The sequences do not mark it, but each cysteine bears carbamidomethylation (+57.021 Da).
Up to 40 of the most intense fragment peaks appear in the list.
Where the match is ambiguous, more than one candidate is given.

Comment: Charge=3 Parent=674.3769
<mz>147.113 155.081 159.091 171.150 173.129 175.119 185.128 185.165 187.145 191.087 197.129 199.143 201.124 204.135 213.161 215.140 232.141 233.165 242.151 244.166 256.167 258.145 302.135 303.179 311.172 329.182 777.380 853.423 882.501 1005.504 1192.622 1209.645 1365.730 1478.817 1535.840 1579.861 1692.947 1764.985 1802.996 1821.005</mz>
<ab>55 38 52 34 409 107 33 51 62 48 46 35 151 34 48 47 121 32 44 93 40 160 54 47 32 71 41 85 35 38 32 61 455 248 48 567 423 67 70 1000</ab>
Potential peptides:
  SLGALTIGVVTRPFTFEGR	confident, 99%
Chemical formula: C92H149N25O26
Matched intensity: 85%
Bonds covered: 10 of 18
Source protein: Cell division protein FtsZ (ftsZ, A0ABY3Z883)
Observed mass: 2020.109 Da
Order not fixed by the main ion series: S1-L2, G8-V9, V10-R12, P13-E17
Fragment matches: 1821.005: y17 | 1579.861: y14 | 1365.730: y12 | 1692.947: y15 | 173.129: a2 | 1478.817: y13 | 258.145: b3 | 201.124: b2 | 232.141: y2 | 175.119: y1 | 853.423: y7 | 329.182: b4 | 1802.996: y17-H2O | 187.145: internal-LT-CO | 1209.645: y10 | 215.140: internal-LT | 197.129: internal-LT-H2O | 242.151: internal-LGA | 256.167: internal-GVV | 199.143: internal-VV | 882.501: y16++ | 171.150: internal-VV-CO | 185.128: internal-AL | 311.172: b4-H2O | 1192.622: y10-NH3

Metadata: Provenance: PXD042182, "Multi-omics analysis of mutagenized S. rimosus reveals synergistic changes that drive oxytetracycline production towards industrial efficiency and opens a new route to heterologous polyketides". Organism(s): Streptomyces rimosus subsp. rimosus. Experimental condition: material: cells. Cleavage enzyme: trypsin. MS instrument: Q Exactive HF. Processing: isotope clusters collapsed and converted to charge 1; other peaks left as measured.